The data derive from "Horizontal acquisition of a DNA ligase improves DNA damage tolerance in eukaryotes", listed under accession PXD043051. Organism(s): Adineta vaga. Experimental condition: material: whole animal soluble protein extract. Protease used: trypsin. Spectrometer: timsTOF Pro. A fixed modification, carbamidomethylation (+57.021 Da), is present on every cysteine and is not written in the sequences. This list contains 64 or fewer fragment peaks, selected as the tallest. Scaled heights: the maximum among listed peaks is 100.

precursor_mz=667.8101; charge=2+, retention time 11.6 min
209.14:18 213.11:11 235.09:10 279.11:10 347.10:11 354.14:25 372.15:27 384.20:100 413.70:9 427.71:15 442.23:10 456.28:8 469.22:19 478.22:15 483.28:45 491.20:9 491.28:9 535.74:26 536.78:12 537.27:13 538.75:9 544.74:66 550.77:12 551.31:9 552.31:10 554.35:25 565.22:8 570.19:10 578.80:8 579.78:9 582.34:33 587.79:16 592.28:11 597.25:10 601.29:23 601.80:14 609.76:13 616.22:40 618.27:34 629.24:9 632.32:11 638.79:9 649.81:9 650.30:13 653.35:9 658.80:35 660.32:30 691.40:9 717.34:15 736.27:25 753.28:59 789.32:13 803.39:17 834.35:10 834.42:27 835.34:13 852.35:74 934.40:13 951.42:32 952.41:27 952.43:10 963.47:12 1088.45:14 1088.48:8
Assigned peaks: y2 at 235.09, y3-H2O at 354.14, y3 at 372.15, b3 at 384.20, b4 at 483.28, y9-H2O 2+ at 535.74, y9 2+ at 544.74, b9 2+ at 550.77, a5 at 554.35, b5 at 582.34, b10-H2O 2+ at 592.28, b10 2+ at 601.29, y5 at 616.22, y10 2+ at 618.27, prec-H2O 2+ at 658.80, y6 at 753.28, y7-H2O at 834.35, b7 at 834.42, y7 at 852.35, y8 at 951.42, b8 at 963.47, y9 at 1088.48
Peptide: VFHVVHDEHTD
Probability correct: 0.99
Elemental formula: C59H83N17O19; Backbone bonds with an ion: 10 of 10; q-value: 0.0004; Residues whose order the peaks leave open: none